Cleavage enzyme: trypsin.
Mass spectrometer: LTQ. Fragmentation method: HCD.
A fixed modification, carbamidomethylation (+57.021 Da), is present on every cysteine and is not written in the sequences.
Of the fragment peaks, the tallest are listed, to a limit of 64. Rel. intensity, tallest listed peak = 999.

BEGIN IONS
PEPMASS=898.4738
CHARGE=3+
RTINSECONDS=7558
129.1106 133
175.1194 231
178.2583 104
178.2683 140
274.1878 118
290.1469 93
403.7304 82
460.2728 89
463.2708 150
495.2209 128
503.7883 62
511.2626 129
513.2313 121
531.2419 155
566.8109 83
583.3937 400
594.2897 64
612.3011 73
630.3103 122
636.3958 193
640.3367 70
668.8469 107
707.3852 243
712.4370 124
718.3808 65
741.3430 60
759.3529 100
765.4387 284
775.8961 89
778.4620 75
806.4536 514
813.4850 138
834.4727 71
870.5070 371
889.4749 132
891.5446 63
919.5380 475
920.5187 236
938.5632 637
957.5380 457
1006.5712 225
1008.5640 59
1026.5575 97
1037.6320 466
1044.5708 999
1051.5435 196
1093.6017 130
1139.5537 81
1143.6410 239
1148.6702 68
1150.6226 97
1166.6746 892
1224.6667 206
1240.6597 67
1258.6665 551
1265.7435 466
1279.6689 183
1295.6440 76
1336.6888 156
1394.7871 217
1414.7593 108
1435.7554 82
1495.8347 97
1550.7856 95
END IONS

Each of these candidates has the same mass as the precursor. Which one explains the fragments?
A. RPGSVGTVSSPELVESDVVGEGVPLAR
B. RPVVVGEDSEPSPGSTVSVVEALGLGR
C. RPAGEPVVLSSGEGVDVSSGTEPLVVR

C.

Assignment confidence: 0.99
Fragment annotation: y1+ at 175.1194; y2+ at 274.1878; b8++ at 403.7304; b9++ at 460.2728; b10++ at 503.7883; b5+ at 511.2626; b12-H2O++ at 566.8109; y5+ at 583.3937; b13++ at 640.3367; b14++ at 668.8469; b7+ at 707.3852; y6+ at 712.4370; b15++ at 718.3808; b16++ at 775.8961; a8+ at 778.4620; b8+ at 806.4536; y7+ at 813.4850; y8+ at 870.5070; a9+ at 891.5446; b9+ at 919.5380; y9+ at 957.5380; b10+ at 1006.5712; y10-H2O+ at 1026.5575; y10+ at 1044.5708; b11+ at 1093.6017; y11+ at 1143.6410; b12+ at 1150.6226; y12-H2O+ at 1240.6597; y12+ at 1258.6665; b13+ at 1279.6689; b14+ at 1336.6888; y14+ at 1414.7593; b15+ at 1435.7554; b16+ at 1550.7856